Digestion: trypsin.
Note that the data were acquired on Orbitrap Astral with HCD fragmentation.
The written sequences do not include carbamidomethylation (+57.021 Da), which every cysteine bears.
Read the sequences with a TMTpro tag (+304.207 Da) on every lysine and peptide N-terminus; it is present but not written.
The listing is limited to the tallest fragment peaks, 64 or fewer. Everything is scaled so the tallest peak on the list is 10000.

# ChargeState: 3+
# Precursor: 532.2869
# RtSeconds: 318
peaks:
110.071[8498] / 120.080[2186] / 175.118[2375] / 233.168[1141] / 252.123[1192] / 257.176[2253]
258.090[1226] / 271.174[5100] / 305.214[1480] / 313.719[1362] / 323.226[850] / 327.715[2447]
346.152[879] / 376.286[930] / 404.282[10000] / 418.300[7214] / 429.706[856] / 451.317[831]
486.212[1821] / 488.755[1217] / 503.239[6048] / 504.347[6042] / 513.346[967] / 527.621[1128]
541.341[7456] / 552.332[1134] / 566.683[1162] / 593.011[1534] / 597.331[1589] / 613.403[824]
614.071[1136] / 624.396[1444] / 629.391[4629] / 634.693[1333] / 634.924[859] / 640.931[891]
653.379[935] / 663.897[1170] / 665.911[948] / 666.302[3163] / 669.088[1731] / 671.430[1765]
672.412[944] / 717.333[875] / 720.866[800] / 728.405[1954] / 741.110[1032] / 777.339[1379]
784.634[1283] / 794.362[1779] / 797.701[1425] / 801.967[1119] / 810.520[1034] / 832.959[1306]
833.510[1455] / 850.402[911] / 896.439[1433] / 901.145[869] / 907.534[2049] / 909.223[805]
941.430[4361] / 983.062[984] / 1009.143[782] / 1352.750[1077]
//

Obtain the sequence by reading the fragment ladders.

A precursor at m/z 532.2869 with charge 3+ means a neutral mass of 1593.839 Da.

y series (read from the C-terminus; start 19.018, water plus a proton):
y1 175.118: +156.100 = R
y? 503.239: +328.121 = a gap, not read here
y? 666.302: +163.063 = Y
y? 794.362: +128.060 = Q
y? 941.430: +147.068 = F
Taking the last y ion from MH+ leaves 653.42 = a gap, not read here

b series from the N-terminal end, starting value H+ (1.007):
b1 404.282: +403.275 = V with the terminal +304.21
b2 541.341: +137.059 = H

Given the precursor mass, the b ion at 541.341 and the y ion at 941.430 break bonds that are 113.08 apart: L/I

Putting the steps together: VHLFQY[gap 328.121]R. This is not a full sequence. L = Leu or Ile.

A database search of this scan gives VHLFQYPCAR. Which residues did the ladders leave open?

Gap 328.121 -> PC[Carbamidomethyl]A (328.121)
Whole peptide: calculated 1593.841 Da, measured 1593.839.

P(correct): 99%
Ions assigned:
y1	175.118
y4	503.239
y4²⁺	252.123
y5	666.302
y6	794.362
y7	941.430
b1	404.282
b2	541.341
b2²⁺	271.174
b3²⁺	327.715
y4-NH3	486.212
y6-NH3	777.339
a1	376.286
a2	513.346
int. PC	258.090
Imm-H	110.071
Imm-F	120.080
whole tag	305.214